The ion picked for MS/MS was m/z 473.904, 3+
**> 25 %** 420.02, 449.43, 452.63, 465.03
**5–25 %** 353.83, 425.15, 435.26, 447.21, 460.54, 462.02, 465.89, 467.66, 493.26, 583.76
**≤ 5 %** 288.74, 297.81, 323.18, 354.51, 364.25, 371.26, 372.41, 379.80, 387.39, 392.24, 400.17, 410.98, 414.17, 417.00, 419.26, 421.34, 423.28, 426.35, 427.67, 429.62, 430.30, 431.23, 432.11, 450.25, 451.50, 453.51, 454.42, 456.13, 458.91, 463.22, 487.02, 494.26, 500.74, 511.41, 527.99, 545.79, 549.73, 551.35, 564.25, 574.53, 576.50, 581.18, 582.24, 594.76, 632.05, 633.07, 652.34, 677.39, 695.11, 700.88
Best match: [+304.2071]-DRS[+79.9663]LEIM[+15.9949]R [99%]
Formula: C49[13C]7H100N15[15N]2O21PS
Monoisotopic mass: 1418.6914 Da
Matched intensity: 29%
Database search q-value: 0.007
Protein: Secreted phosphoprotein 24 (Spp2, Q8K1I3)
Annotated peaks: {"b1+ or b4-H2O++": 420.02, "b5++": 493.26, "y3+": 435.26, "b4-H3PO4++": 379.80, "b7-H3PO4++": 574.53, "b3-H3PO4++": 323.18, "y5+": 677.39, "y4+": 564.25}

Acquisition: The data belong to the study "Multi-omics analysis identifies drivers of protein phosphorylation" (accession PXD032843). The sample derives from Mus musculus. The sample: strain: Collaborative Cross strains (mixed in multiplex); material: kidney; treatment: fasted 6 hours; extract: Fe-NTA phosphopeptide enrichment; multiplexed samples: male and female mice of 58 Collaborative Cross strains plus pooled reference. Digest: trypsin. Fragmentation used: CID. Fragment m/z values are accurate only to about 0.5.